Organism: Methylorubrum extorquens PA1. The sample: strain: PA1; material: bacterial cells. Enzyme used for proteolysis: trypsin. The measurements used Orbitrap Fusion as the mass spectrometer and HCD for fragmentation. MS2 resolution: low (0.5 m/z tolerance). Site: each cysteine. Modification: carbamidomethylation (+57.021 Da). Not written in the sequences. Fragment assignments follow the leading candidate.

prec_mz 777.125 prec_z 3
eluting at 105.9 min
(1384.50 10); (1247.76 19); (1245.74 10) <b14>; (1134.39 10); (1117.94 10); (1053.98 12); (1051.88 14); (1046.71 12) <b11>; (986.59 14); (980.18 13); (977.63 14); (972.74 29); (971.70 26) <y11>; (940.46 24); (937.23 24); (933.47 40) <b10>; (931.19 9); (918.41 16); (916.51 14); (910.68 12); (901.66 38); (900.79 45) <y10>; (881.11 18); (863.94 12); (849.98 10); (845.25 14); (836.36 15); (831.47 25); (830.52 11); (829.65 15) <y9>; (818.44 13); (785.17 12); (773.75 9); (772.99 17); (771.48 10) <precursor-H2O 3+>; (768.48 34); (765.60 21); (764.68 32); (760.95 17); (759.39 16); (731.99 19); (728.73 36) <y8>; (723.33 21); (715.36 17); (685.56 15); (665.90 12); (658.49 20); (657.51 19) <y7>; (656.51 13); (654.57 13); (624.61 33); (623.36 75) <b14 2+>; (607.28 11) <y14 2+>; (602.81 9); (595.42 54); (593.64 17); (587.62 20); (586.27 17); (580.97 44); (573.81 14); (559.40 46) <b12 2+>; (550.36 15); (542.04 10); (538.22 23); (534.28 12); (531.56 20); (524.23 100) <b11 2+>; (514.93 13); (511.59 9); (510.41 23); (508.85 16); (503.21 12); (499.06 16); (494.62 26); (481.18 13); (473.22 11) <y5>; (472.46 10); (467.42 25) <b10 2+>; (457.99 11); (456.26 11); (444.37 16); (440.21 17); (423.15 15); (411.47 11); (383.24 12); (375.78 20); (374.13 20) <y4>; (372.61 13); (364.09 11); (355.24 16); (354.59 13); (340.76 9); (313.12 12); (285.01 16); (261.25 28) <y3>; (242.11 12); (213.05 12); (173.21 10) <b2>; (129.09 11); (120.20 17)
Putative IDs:
1. ATLHPLATAGLAAGLAATAALVLGGK, 99%
Molecular formula: C105H181N29O30 | Calculated mass: 2328.3529 Da | Backbone bonds with an ion: 13 of 25 | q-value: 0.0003